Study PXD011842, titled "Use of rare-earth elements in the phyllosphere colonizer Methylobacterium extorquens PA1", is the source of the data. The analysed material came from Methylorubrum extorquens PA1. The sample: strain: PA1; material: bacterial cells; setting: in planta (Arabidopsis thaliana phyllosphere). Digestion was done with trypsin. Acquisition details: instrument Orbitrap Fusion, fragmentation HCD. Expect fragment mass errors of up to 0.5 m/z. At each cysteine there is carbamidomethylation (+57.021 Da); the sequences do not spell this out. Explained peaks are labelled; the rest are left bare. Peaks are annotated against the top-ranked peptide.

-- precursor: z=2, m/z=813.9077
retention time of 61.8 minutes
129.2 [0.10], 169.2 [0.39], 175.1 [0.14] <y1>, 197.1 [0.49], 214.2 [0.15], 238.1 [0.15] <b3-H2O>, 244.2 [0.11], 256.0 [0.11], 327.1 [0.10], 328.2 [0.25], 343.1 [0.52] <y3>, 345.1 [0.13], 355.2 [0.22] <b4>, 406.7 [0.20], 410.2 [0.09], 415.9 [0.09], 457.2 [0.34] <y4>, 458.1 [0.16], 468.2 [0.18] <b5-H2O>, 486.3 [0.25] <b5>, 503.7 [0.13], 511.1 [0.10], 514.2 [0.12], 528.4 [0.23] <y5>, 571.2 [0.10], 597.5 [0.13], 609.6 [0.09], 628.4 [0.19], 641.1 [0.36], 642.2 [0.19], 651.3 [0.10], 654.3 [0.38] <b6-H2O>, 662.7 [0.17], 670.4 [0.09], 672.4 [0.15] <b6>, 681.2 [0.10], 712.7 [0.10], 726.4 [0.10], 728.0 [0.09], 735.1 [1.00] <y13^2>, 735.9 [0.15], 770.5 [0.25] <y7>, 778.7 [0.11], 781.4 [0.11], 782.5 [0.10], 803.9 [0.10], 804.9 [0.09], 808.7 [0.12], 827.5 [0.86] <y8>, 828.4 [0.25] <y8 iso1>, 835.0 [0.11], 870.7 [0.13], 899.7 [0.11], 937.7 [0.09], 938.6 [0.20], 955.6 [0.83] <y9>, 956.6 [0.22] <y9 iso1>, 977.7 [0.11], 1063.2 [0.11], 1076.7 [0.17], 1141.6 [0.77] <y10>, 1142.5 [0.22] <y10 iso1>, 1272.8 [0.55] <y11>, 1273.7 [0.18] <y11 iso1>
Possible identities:
1. GTPVMWQGELANPAR [99%]
PTMs: none | Bond coverage: 10 of 14 | Precursor neutral mass: 1625.801 Da